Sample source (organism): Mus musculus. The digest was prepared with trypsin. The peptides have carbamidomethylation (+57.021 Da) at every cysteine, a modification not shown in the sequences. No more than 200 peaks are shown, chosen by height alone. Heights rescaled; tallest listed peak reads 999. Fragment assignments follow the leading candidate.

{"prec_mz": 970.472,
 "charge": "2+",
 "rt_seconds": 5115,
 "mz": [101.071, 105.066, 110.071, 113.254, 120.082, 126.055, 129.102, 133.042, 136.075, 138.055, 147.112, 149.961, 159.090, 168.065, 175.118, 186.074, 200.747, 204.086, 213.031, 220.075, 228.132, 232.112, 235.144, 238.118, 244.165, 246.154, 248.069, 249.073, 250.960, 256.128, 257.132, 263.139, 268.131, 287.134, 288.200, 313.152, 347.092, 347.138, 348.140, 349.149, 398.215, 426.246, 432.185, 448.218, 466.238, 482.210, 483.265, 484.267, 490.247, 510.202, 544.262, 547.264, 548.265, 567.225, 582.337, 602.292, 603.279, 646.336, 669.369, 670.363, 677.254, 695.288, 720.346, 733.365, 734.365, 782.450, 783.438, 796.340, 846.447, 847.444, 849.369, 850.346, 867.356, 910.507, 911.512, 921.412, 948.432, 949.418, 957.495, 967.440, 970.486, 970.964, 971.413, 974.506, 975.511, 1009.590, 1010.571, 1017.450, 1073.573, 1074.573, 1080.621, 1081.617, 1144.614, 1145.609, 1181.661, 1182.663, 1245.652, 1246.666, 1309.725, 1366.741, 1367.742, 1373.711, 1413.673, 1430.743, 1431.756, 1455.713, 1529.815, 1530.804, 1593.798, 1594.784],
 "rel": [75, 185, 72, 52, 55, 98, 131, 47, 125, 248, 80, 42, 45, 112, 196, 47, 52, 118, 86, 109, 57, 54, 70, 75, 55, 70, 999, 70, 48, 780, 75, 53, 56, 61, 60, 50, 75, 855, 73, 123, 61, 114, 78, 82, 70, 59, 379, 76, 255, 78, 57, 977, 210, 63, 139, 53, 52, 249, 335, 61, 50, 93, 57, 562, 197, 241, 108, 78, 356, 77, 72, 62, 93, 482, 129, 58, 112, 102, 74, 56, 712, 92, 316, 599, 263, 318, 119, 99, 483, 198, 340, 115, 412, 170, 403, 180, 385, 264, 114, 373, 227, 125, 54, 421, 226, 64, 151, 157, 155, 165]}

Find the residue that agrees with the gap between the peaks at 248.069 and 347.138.
The observed gap, 99.069, agrees with the residue mass of valine (V), 99.068.

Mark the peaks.
175.118: y1 +R
246.154: y2 +A
490.247: y4 +PM(ox)
547.264: y5 +G
646.336: y6 +V
733.365: y7 +S
846.447: y8 +L
974.506: y9 +Q
1073.573: y10 +V
1144.614: y11 +A
1245.652: y12 +T
1373.711: y13 +Q
1430.743: y14 +G
1593.798: y15 +Y
248.069: b2 +SC
347.138: b3 +V
510.202: b4 +Y
567.225: b5 +G
695.288: b6 +Q
796.340: b7 +T
867.356: b8 +A
426.246: y4-CH4SO
483.265: y5-CH4SO
582.337: y6-CH4SO
669.369: y7-CH4SO
782.450: y8-CH4SO
910.507: y9-CH4SO
957.495: y9-NH3
1181.661: y12-CH4SO
1309.725: y13-CH4SO
1366.741: y14-CH4SO
850.346: b8-NH3
948.432: b9-H2O
949.418: b9-NH3
220.075: a2
482.210: a4
228.132: VQ internal
235.144: VY-CO internal
263.139: VY internal
287.134: GQT internal
349.149: YGQ internal
448.218: VYGQ internal
101.071: immonium Q
133.042: immonium C(cam)
136.075: immonium Y
249.073: b2 iso1
348.140: b3 iso1
484.267: y5-CH4SO iso1
548.265: y5 iso1
734.365: y7 iso1
847.444: y8 iso1
911.512: y9-CH4SO iso1
975.511: y9 iso1
1074.573: y10 iso1
1145.609: y11 iso1
1182.663: y12-CH4SO iso1
1246.666: y12 iso1
1367.742: y14-CH4SO iso1
1431.756: y14 iso1

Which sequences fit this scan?
- SCVYGQTAVQLSVGPM(ox)AR, near certain, 99%